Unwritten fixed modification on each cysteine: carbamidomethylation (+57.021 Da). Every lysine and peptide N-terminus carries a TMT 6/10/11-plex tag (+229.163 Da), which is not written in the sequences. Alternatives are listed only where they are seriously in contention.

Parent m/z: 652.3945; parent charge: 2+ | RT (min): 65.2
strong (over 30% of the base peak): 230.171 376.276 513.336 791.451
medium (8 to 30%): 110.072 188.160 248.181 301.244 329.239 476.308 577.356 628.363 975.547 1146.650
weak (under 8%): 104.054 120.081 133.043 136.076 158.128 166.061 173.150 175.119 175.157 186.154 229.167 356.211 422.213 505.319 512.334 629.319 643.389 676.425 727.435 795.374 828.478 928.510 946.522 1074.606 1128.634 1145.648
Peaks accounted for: 376.276 y1, 513.336 y2, 628.363 y3, 727.435 y4, 828.478 y5, 975.547 y6, 329.239 b1, 476.308 b2, 577.356 b3, 676.425 b4, 791.451 b5, 928.510 b6, 301.244 a1, 643.389 precursor-H2O 2+, 110.072 Imm-H, 120.081 Imm-F, 230.171 intact tag
Proposed peptides:
1) VFTVDHK [0.99]
Modified residues: only the fixed ones | Chemical formula: C55[13C]8H100N12[15N]2O15 | Calculated mass: 1302.7702 Da | Precursor error: +3.3 ppm | Explained intensity: 75% | Cleavages seen: 6 of 6 | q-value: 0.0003 | Taxon: Bos taurus | Residues the ladder does not order: none

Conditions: The sample under study is from Bos taurus. Naturally occurring bovine mastitis was studied by quantifying milk and serum proteome changes in healthy cows, cows with subclinical mastitis and cows with clinical mastitis. Samples from individual cows were TMT sixplex labelled together with a pooled internal standard and analysed by shotgun LC-MS/MS; these runs are the serum sets. Sample conditions: material: serum. Digestion enzyme: trypsin. Spectrometer: Q Exactive.